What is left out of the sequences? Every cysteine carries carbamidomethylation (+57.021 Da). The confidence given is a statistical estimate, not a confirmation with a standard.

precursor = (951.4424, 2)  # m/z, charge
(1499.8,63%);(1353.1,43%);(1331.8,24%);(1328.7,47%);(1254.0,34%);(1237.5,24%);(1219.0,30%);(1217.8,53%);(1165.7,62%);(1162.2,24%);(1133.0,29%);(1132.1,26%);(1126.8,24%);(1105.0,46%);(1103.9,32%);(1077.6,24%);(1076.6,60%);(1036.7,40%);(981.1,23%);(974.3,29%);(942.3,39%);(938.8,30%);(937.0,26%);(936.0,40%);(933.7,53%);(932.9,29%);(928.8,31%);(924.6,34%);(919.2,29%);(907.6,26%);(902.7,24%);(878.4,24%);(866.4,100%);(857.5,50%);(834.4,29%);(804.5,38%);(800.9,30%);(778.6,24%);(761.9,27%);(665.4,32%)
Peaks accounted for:
  665.4 y5
  778.6 y6
  800.9 y13++
  866.4 b8 or y14++
  907.6 y7
  942.3 precursor-H2O++
  1036.7 y8
  1165.7 y9
  1237.5 b11
  1328.7 y10
  1499.8 y12
ID: GIMTGNYEEEIEQ[Deamidated]LFK (prob. 0.90)
PTMs: deamidation on Q13
Molecular formula: C84H128N18O30S
Theoretical neutral mass: 1900.8764 Da
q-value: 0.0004
Species: Bacillus subtilis
Neutral mass: 1900.870 Da
Residues the ladder does not order: G1-M3, G5-N6, E12-K16

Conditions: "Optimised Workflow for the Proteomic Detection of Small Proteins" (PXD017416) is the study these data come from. Organism: Bacillus subtilis subsp. subtilis str. 168. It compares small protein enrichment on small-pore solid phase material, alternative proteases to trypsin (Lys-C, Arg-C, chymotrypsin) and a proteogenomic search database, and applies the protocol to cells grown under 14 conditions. Sample details: strain: 168 trp+; material: cells (intracellular proteins); extract: Lys-C digest; method: LTQ Orbitrap Elite, CID. The proteins underwent trypsin digestion. The method of fragmentation was CID. Fragments were measured at unit resolution, so match them within 0.5 m/z.